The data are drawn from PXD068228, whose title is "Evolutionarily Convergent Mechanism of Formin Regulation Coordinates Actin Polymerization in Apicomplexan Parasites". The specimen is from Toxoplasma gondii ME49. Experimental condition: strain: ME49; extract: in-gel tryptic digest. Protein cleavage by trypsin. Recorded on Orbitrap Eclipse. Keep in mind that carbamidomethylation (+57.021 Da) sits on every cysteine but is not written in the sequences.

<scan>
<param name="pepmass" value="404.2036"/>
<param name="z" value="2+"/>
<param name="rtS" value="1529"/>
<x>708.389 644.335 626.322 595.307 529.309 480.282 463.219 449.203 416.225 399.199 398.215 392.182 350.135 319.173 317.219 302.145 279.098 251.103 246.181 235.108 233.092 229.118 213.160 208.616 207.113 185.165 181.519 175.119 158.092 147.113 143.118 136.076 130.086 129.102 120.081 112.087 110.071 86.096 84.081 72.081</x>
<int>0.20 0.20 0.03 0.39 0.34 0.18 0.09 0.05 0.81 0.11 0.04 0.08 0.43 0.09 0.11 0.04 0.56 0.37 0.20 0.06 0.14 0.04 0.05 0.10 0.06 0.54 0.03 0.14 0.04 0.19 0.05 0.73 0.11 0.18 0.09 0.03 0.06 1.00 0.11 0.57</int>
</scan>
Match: YDLPSGR - 99%
Elemental formula: C35H54N10O12; Mass error: +0.5 ppm; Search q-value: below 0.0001; Species: Toxoplasma gondii; Measured neutral mass: 806.393 Da; Residues whose order the peaks leave open: S5-G6
What each peak is:
- immonium L/I, 86.096
- immonium R-NH3, 112.087
- immonium Y, 136.076
- y1-NH3, 158.092
- y1, 175.119
- y4 2+, 208.616
- internal DL, 229.118
- a2, 251.103
- b2, 279.098
- y3-NH3, 302.145
- y3, 319.173
- b3, 392.182
- y4-H2O, 398.215
- y4-NH3, 399.199
- y4, 416.225
- y5, 529.309
- y6-H2O, 626.322
- y6, 644.335